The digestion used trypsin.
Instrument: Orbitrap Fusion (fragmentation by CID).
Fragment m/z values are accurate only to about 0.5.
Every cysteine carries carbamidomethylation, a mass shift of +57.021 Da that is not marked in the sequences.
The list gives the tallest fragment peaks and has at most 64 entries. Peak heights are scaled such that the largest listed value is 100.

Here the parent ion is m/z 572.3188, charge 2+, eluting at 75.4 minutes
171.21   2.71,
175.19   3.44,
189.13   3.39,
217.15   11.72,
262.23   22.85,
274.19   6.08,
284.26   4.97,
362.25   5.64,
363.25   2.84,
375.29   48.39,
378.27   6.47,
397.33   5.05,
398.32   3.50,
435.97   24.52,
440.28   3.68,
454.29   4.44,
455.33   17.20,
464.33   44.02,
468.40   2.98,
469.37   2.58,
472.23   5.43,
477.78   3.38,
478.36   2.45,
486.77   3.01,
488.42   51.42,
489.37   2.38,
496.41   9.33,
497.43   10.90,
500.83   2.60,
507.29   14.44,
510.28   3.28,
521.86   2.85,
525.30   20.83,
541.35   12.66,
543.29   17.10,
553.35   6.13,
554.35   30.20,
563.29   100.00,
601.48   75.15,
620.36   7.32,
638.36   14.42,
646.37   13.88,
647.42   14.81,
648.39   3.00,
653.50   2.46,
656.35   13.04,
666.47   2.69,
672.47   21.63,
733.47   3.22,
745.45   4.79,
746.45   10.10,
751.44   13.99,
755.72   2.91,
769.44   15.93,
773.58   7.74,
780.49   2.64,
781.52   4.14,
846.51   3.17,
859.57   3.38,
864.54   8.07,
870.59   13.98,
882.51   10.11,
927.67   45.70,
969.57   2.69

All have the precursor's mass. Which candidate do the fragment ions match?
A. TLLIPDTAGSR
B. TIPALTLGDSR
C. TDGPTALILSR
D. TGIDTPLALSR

C. Matched b and y ions by option: 6 for A, 8 for B, 20 for C and 9 for D.

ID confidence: 99%
Annotation:
y1	175.19
a2	189.13
b2	217.15
y2	262.23
b3	274.19
y3	375.29
y8^2	435.97
b5-H2O	454.29
y9-H2O^2	455.33
y9^2	464.33
b5	472.23
y4	488.42
y4 13C	489.37
y10^2	521.86
b6-H2O	525.30
b6	543.29
prec-H2O^2	563.29
y5	601.48
b7-H2O	638.36
b7	656.35
y6	672.47
b8-H2O	751.44
b8	769.44
y7	773.58
b9-H2O	864.54
y8	870.59
b9	882.51
y9	927.67
b10	969.57